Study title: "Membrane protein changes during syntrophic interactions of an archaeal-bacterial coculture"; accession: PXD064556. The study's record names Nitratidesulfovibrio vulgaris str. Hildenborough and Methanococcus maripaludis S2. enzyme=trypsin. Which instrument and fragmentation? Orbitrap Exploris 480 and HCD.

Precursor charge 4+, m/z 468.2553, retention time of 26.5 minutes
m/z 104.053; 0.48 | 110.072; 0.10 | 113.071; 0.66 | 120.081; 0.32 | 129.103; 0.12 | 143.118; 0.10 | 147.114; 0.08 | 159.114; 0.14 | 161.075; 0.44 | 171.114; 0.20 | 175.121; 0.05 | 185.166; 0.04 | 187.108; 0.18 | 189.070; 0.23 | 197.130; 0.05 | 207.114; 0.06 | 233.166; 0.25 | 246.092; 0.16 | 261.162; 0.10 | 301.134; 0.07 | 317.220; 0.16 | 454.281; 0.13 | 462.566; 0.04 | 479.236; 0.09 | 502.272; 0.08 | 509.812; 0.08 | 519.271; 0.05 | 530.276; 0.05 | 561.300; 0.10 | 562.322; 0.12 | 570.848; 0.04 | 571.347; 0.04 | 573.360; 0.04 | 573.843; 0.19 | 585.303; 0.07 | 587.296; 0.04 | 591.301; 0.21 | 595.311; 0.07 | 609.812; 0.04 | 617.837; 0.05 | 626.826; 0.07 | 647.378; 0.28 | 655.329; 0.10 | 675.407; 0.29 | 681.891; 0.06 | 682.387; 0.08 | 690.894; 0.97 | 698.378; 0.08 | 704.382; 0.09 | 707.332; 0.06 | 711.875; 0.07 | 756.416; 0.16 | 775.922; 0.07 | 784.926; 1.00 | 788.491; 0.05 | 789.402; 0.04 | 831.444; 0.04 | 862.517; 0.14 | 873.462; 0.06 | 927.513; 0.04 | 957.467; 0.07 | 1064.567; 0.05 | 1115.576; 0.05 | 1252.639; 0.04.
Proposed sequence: LGMGMSFQRPPTIHGLK
How sure: almost certain
Modifications: none
Chemical formula: C83H136N24O21S2
Calculated monoisotopic mass: 1868.9753 Da
Precursor mass error: +9.0 ppm
Explained intensity: 60%
Bonds covered: 11 of 16
Species: Nitratidesulfovibrio vulgaris
Annotated peaks:
m/z 104.053; 0.48 <Imm-M> | 110.072; 0.10 <Imm-H> | 113.071; 0.66 <n/a> | 120.081; 0.32 <Imm-F> | 129.103; 0.12 <y1-H2O> | 143.118; 0.10 <a2> | 147.114; 0.08 <y1> | 159.114; 0.14 <y3++> | 161.075; 0.44 <int GM-CO> | 171.114; 0.20 <b2> | 175.121; 0.05 <n/a> | 185.166; 0.04 <n/a> | 187.108; 0.18 <n/a> | 189.070; 0.23 <int GM> | 197.130; 0.05 <n/a> | 207.114; 0.06 <n/a> | 233.166; 0.25 <n/a> | 246.092; 0.16 <int GMG> | 261.162; 0.10 <n/a> | 301.134; 0.07 <n/a> | 317.220; 0.16 <y3> | 454.281; 0.13 <y4> | 462.566; 0.04 <n/a> | 479.236; 0.09 <n/a> | 502.272; 0.08 <n/a> | 509.812; 0.08 <y9++> | 519.271; 0.05 <int SFQR> | 530.276; 0.05 <n/a> | 561.300; 0.10 <n/a> | 562.322; 0.12 <n/a> | 570.848; 0.04 <n/a> | 571.347; 0.04 <n/a> | 573.360; 0.04 <n/a> | 573.843; 0.19 <y10++> | 585.303; 0.07 <n/a> | 587.296; 0.04 <n/a> | 591.301; 0.21 <n/a> | 595.311; 0.07 <n/a> | 609.812; 0.04 <n/a> | 617.837; 0.05 <n/a> | 626.826; 0.07 <n/a> | 647.378; 0.28 <y11++> | 655.329; 0.10 <n/a> | 675.407; 0.29 <n/a> | 681.891; 0.06 <y12-H2O++> | 682.387; 0.08 <y12-NH3++> | 690.894; 0.97 <y12++> | 698.378; 0.08 <n/a> | 704.382; 0.09 <n/a> | 707.332; 0.06 <n/a> | 711.875; 0.07 <n/a> | 756.416; 0.16 <y13++> | 775.922; 0.07 <y14-H2O++> | 784.926; 1.00 <y14++> | 788.491; 0.05 <n/a> | 789.402; 0.04 <n/a> | 831.444; 0.04 <n/a> | 862.517; 0.14 <y8> | 873.462; 0.06 <n/a> | 927.513; 0.04 <n/a> | 957.467; 0.07 <n/a> | 1064.567; 0.05 <n/a> | 1115.576; 0.05 <n/a> | 1252.639; 0.04 <n/a>.